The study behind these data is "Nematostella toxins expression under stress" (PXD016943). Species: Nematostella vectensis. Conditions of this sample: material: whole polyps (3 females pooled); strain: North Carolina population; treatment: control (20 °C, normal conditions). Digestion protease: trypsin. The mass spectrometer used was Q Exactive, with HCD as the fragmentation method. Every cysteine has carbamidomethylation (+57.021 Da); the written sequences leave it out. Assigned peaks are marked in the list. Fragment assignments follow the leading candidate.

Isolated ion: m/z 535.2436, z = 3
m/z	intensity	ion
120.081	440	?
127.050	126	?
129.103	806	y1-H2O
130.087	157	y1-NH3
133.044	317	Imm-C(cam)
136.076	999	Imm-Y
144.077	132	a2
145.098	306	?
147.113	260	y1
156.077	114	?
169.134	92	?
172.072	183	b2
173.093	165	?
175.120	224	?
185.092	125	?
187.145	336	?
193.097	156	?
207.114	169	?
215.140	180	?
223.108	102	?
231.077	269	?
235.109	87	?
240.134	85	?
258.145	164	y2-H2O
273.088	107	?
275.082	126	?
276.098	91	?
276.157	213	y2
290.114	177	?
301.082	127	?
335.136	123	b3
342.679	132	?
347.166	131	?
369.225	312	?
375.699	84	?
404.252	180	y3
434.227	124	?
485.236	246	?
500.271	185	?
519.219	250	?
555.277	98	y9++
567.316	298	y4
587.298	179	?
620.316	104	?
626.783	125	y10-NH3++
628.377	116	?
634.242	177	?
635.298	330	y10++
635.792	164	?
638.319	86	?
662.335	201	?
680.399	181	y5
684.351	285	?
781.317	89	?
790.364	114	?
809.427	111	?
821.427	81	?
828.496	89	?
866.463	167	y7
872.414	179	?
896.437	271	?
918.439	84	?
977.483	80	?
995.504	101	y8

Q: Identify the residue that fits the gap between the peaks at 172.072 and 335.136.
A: The spacing of 163.064 matches tyrosine (Y), whose residue mass is 163.063.

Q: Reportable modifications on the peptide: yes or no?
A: No reportable modification.

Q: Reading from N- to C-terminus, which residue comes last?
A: It is lysine (K).

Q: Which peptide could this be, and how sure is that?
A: NGYCNEGELYKEK
Estimated confidence: almost certain
Runners-up: nothing close

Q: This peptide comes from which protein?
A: Nematocyst expressed protein 4 (v1g239676, A7RNZ0), residues 170 to 182.

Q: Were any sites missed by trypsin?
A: 1 missed, following K11.

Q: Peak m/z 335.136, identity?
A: m/z 335.136, ion b3, the first 3 residues (NGY), charge 1+.